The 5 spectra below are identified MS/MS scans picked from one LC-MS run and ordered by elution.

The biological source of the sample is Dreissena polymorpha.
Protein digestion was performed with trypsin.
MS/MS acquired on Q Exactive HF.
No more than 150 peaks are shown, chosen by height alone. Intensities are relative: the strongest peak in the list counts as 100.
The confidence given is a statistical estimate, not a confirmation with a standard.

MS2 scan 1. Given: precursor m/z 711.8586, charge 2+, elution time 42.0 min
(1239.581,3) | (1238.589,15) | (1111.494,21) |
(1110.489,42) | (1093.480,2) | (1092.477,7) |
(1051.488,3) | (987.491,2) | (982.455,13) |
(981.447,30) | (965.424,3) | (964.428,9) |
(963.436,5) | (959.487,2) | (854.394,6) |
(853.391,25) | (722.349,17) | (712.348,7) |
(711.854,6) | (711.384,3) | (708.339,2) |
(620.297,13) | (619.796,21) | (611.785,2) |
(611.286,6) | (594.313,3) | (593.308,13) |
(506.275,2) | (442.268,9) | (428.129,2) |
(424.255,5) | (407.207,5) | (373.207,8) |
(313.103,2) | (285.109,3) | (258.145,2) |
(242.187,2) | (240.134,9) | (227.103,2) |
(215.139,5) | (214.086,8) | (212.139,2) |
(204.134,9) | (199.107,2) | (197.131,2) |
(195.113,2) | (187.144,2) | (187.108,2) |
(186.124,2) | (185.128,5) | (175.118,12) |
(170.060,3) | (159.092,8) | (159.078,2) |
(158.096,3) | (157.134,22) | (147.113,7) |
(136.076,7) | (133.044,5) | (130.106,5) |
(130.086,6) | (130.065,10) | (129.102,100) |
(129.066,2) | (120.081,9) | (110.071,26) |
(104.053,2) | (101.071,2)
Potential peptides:
- AIKEQMESVMTR (confidence 99%)
Mass error: +1.4 ppm
Intensity explained: 57%
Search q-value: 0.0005
Ion assignments: 1110.489 = y9, 981.447 = y8, 853.391 = y7, 157.134 = a2, 1111.494 = y9 13C, 619.796 = y10^2, 722.349 = y6, 1238.589 = y10, 593.308 = y5, 620.297 = y10^2 13C, 982.455 = y8 13C, 175.118 = y1, 240.134 = internal KE-H2O, 964.428 = y8-NH3, 442.268 = b4, 1092.477 = y9-H2O, 854.394 = y7 13C, 611.286 = y10-NH3^2, 711.854 = parent^2, 407.207 = y3, 424.255 = b4-H2O, 963.436 = y8-H2O, 185.128 = b2, 1239.581 = y10 13C, 594.313 = y5 13C, 965.424 = y8-NH3 13C, 258.145 = internal KE, 506.275 = y4, 1093.480 = y9-H2O 13C, 611.785 = y10-NH3^2 13C, 101.071 = immonium Q, 104.053 = immonium M, 242.187 = internal IK, 187.108 = internal SV

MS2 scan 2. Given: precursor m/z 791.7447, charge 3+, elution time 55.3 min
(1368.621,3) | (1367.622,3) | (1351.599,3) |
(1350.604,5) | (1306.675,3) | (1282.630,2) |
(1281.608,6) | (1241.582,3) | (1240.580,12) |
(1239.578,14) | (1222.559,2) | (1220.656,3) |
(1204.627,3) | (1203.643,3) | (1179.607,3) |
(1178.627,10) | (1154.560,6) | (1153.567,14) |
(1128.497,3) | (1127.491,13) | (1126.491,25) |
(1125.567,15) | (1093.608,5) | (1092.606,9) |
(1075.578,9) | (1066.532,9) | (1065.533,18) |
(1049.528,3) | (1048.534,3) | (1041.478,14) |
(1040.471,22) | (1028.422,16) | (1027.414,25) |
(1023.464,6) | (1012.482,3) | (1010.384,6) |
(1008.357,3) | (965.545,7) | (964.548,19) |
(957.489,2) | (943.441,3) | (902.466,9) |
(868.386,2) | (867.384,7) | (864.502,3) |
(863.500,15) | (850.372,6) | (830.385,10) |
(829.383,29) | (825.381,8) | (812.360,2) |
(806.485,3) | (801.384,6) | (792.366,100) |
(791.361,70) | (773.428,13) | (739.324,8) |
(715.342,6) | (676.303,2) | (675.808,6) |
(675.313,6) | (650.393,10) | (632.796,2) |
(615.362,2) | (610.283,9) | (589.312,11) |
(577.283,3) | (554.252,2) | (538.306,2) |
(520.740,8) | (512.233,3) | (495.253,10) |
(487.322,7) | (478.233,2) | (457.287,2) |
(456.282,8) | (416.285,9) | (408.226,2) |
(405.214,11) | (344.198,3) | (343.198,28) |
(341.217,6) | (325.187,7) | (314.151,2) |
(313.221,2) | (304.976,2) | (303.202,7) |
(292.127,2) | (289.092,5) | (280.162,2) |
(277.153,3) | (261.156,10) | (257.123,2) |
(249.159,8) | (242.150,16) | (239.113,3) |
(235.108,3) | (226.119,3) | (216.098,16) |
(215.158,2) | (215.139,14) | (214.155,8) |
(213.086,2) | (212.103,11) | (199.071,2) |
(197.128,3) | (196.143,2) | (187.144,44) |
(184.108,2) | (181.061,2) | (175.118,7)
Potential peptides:
- SQLDRDNPNIQQTGGVYALGVK (confidence 99%)
Mass error: +1.6 ppm
Intensity explained: 33%
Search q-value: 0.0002
Ion assignments: 829.383 = b7, 1040.471 = b9, 964.548 = y10, 216.098 = b2, 242.150 = internal ALG, 863.500 = y9, 1125.567 = a10, 1153.567 = b10, 1041.478 = b9 13C, 405.214 = internal YALG, 650.393 = y6, 830.385 = b7 13C, 416.285 = y4, 1075.578 = y11-NH3, 1092.606 = y11, 520.740 = b9^2, 303.202 = y3, 325.187 = internal PNI, 965.545 = y10 13C, 487.322 = y5, 1154.560 = b10 13C, 801.384 = a7, 715.342 = b6, 1281.608 = b11, 341.217 = internal ALGV, 1023.464 = b9-NH3, 1093.608 = y11 13C, 1203.643 = y12-NH3, 864.502 = y9 13C, 577.283 = b10^2, 1220.656 = y12, 806.485 = y8, 512.233 = b9-NH3^2, 1012.482 = a9, 812.360 = b7-NH3, 632.796 = b11-NH3^2, 199.071 = b2-NH3

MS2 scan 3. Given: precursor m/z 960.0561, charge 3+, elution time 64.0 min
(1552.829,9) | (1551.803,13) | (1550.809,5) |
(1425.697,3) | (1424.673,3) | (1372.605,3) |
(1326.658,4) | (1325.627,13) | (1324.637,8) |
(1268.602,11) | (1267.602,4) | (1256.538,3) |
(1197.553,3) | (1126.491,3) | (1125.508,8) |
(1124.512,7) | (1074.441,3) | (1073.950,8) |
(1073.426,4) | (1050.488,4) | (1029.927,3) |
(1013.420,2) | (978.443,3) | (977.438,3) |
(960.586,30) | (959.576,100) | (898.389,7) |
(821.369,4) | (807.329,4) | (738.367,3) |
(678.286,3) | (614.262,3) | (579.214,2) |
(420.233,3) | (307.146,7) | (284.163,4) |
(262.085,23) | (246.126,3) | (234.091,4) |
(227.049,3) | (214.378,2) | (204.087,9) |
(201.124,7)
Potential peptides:
- TC[+57.0215]IDGWSGDQC[+57.0215]NIDKDDC[+57.0215]FGNLC[+57.0215]K (confidence 90%)
Mass error: +0.1 ppm
Intensity explained: 17%
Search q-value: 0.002
Ion assignments: 262.085 = b2, 307.146 = y2, 898.389 = y7, 234.091 = a2, 1073.426 = y18^2, 1256.538 = y10, 420.233 = y3, 738.367 = y6, 1029.927 = y17^2, 1013.420 = y8

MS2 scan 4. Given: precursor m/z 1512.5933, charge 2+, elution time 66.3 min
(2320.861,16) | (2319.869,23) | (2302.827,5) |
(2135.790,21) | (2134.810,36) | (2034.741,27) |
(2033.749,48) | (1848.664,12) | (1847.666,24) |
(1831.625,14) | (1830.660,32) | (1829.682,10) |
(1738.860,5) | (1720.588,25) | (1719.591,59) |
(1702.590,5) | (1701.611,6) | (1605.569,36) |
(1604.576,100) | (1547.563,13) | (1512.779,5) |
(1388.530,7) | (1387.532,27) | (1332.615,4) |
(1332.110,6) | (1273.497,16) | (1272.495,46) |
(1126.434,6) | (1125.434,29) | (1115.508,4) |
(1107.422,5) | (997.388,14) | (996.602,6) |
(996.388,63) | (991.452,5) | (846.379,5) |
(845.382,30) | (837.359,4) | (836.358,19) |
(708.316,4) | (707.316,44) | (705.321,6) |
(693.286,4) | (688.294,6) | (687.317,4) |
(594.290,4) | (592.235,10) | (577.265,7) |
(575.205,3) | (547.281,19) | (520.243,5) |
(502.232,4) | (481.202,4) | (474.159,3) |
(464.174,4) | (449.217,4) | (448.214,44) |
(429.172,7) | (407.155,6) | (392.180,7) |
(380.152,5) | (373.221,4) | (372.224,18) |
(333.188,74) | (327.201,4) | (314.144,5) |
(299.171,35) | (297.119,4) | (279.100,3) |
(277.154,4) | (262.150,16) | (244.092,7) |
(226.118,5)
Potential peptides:
- GQIYDQGQTWQDGC[+57.0215]DFEC[+57.0215]EC[+57.0215]VDASR (confidence 99%)
Mass error: -1.2 ppm
Intensity explained: 86%
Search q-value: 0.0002
Ion assignments: 1604.576 = y13, 333.188 = y3, 996.388 = y8, 1719.591 = y14, 2033.749 = y16, 1272.495 = y10, 707.316 = y6, 448.214 = y4, 2134.810 = y17, 1605.569 = y13 13C, 299.171 = b3, 1830.660 = y15-NH3, 1125.434 = y9, 1387.532 = y11, 2034.741 = y16 13C, 1720.588 = y14 13C, 1847.666 = y15, 2319.869 = y19, 836.358 = y7, 547.281 = y5, 262.150 = y2, 1273.497 = y10 13C, 2320.861 = y19 13C, 997.388 = y8 13C, 1547.563 = y12, 1848.664 = y15 13C, 1829.682 = y15-H2O, 392.180 = internal IYD, 244.092 = internal DQ, 429.172 = internal DQGQ, 577.265 = b5, 1388.530 = y11 13C, 1126.434 = y9 13C, 407.155 = internal YDQ, 1701.611 = y14-H2O, 705.321 = b6, 688.294 = b6-NH3, 1107.422 = y9-H2O, 520.243 = internal QIYD, 314.144 = internal QGQ, 1702.590 = y14-NH3, 2302.827 = y19-NH3, 991.452 = b9, 449.217 = y4 13C, 464.174 = internal YDQG, 687.317 = b6-H2O, 837.359 = y7 13C, 708.316 = y6 13C, 277.154 = internal IY, 279.100 = internal YD

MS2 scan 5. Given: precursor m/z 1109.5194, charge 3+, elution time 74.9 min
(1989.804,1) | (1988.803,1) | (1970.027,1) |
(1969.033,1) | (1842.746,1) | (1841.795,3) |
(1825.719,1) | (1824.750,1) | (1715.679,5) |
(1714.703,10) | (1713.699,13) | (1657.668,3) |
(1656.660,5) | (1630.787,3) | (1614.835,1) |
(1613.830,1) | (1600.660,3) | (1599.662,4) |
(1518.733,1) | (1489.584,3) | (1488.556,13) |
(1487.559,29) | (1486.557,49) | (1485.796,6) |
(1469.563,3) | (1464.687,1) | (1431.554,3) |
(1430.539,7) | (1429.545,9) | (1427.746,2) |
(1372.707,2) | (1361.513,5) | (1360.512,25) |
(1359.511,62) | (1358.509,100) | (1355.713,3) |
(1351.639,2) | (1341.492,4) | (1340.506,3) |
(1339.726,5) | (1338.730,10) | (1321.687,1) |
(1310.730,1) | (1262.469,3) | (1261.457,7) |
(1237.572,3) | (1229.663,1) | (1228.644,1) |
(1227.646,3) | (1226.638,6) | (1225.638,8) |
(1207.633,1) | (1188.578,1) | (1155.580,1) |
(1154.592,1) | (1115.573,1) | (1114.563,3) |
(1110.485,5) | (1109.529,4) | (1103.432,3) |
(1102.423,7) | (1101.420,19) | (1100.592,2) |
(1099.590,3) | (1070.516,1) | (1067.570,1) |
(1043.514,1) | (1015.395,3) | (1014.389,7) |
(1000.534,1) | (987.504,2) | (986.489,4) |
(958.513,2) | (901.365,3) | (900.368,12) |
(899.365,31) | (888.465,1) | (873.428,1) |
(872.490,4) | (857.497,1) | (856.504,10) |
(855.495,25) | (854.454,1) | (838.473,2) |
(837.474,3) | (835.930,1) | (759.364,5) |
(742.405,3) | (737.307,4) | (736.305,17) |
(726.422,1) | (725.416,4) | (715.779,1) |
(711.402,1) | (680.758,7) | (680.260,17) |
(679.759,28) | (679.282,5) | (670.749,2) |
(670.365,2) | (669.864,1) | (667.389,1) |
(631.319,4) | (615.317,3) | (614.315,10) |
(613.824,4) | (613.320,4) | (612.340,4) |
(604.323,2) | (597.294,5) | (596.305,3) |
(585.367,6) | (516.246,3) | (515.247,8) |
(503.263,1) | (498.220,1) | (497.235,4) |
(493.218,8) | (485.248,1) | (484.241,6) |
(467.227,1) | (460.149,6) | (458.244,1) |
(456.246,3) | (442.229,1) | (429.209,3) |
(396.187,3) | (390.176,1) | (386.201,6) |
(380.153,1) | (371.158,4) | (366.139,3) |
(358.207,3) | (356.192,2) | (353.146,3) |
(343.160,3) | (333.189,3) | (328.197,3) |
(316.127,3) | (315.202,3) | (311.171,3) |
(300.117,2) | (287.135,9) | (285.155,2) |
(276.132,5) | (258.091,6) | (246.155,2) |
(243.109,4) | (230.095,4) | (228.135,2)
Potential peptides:
- TANVEVKIPDSALFQGGIGAPC[+57.0215]SDYGGEC[+57.0215]SAR (confidence 99%)
Mass error: +0.6 ppm
Intensity explained: 84%
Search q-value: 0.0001
Ion assignments: 1358.509 = y12, 1359.511 = y12 13C, 1486.557 = y14, 899.365 = y8, 1487.559 = y14 13C, 679.759 = y12^2, 1360.512 = y12 13C2, 855.495 = b8, 1101.420 = y10, 736.305 = y7, 680.260 = y12^2 13C, 1488.556 = y14 13C2, 1713.699 = y17, 900.368 = y8 13C, 614.315 = b6, 1714.703 = y17 13C, 1338.730 = b13, 856.504 = b8 13C, 287.135 = b3, 1429.545 = y13, 493.218 = y4, 1225.638 = b12, 515.247 = b5, 1102.423 = y10 13C, 1430.539 = y13 13C, 1261.457 = y11, 1014.389 = y9, 680.758 = y12^2 13C2, 460.149 = internal PC[+57.0215]SD, 1485.796 = b14, 484.241 = internal PDSAL, 258.091 = internal PC[+57.0215], 1226.638 = b12 13C, 386.201 = b4, 1339.726 = b13 13C, 1656.660 = y16, 1361.513 = y12 13C3, 276.132 = internal FQ, 597.294 = b6-NH3, 679.282 = y6, 737.307 = y7 13C, 371.158 = internal PDSA, 613.320 = b12^2, 1599.662 = y15, 243.109 = internal QGG, 497.235 = b5-H2O, 613.824 = b12^2 13C, 1341.492 = y12-NH3, 230.095 = internal PC[+57.0215]-CO, 1262.469 = y11 13C, 596.305 = b6-H2O, 333.189 = y3, 343.160 = internal NVE, 358.207 = a4, 901.365 = y8 13C2, 837.474 = b8-H2O, 1340.506 = y12-H2O, 1431.554 = y13 13C2, 615.317 = b6 13C, 1600.660 = y15 13C, 1657.668 = y16 13C, 1227.646 = b12 13C2, 1015.395 = y9 13C, 742.405 = b7, 1103.432 = y10 13C2, 1469.563 = y14-NH3, 356.192 = internal QGGI, 670.749 = y12-H2O^2, 285.155 = internal ANV, 300.117 = internal PDS, 838.473 = b8-H2O 13C, 246.155 = y2, 604.323 = b12-H2O^2, 228.135 = internal GGI, 1614.835 = b15 13C, 1207.633 = b12-H2O, 1824.750 = y18-NH3, 1067.570 = b10, 498.220 = b5-NH3, 669.864 = b13^2, 835.930 = b16^2, 1613.830 = b15, 1310.730 = a13, 1228.644 = b12 13C3, 390.176 = internal FQGG, 1969.033 = b20, 1970.027 = b20 13C, 485.248 = internal PDSAL 13C, 442.229 = internal NVEV, 1988.803 = y19, 1989.804 = y19 13C, 1154.592 = b11, 1321.687 = b13-NH3